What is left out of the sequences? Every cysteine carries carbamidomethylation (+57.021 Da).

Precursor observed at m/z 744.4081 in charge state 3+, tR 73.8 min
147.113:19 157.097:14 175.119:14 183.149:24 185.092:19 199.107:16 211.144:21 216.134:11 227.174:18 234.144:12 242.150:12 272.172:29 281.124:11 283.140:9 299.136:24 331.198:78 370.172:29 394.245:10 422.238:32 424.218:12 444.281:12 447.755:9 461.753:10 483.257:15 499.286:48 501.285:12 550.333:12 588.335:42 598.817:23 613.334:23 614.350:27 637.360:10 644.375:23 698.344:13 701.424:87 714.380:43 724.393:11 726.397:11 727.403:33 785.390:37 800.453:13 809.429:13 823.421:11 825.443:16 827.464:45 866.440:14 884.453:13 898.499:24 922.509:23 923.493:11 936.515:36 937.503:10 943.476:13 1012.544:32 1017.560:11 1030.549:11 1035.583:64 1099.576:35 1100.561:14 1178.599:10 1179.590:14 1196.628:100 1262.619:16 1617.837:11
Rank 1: LPTSSKPPGAVPSNALTNPAPSK - high
Mods: none; Elemental formula: C98H163N27O32; Mass error: +3.0 ppm; Protein match: Mitochondrial antiviral-signaling protein (MAVS, Q7Z434); Residues: 326-348; Species: Homo sapiens; Precursor neutral mass: 2230.202 Da; Stretches of unproven order: L1-P2, T3-K6, P7-A10, P19-A20
Interpreted peaks: 147.113 [y1], 157.097 [y3-H2O(2+)], 183.149 [a2], 185.092 [PS internal], 199.107 [PT internal], 211.144 [b2], 216.134 [y2-H2O], 234.144 [y2], 281.124 [PSN-H2O internal], 283.140 [NPA internal], 299.136 [PSN internal], 331.198 [y3], 370.172 [PSNA internal], 422.238 [PPGAV internal], 483.257 [PSNAL internal], 499.286 [y5], 598.817 [y12(2+)], 613.334 [y6], 614.350 [b6], 714.380 [y7], 809.429 [y17(2+)], 827.464 [y8], 898.499 [y9], 936.515 [b10], 1012.544 [y10], 1035.583 [b11], 1099.576 [y11], 1179.590 [y12-NH3], 1196.628 [y12]

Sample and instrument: Organism: Homo sapiens. Sample conditions: material: primary meningeal cells; extract: tryptic digest, total proteome. Peptides were produced with trypsin as the protease. MS used: Q Exactive HF.